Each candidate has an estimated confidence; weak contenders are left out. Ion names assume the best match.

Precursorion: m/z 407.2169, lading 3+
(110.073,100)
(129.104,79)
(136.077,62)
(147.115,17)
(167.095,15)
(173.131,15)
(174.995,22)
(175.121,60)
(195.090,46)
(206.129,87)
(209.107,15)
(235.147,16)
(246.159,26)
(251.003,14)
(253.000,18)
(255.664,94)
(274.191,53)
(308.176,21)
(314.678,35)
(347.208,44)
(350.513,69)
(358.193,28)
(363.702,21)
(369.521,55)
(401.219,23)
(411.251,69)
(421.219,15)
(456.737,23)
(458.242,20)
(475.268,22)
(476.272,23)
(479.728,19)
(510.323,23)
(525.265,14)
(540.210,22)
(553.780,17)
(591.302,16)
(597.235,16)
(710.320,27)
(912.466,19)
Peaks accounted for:
y1+: 175.121
y2+: 274.191
y3+: 411.251
y3++: 206.129
y4+: 510.323
y4++: 255.664
y6++: 363.702
y7++: 421.219
y8+: 912.466
y8++: 456.737
y9++: 525.265
y9+++: 350.513
y10++: 553.780
y10+++: 369.521
b3+: 308.176
b7+: 710.320
internal GH-CO: 167.095
internal GH: 195.090
internal HA: 209.107
immonium H: 110.073
Assignment: IGHADTDVHVR
Confidence: 0.99
Modifications: none | Molecular formula: C51H82N18O17 | Theoretical neutral mass: 1218.6105 Da | Precursor error: +15.0 ppm | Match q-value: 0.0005 | Termini: one end was not made by the enzyme | Residues whose order the peaks leave open: T6-D7

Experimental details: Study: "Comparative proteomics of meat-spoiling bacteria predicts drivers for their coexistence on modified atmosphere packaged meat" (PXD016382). Sample conditions: material: bacterial cells; medium: meat simulation medium; time: exponential growth phase. Proteolytic enzyme: trypsin. Fragment spectra were generated by HCD and measured on Q Exactive HF-X.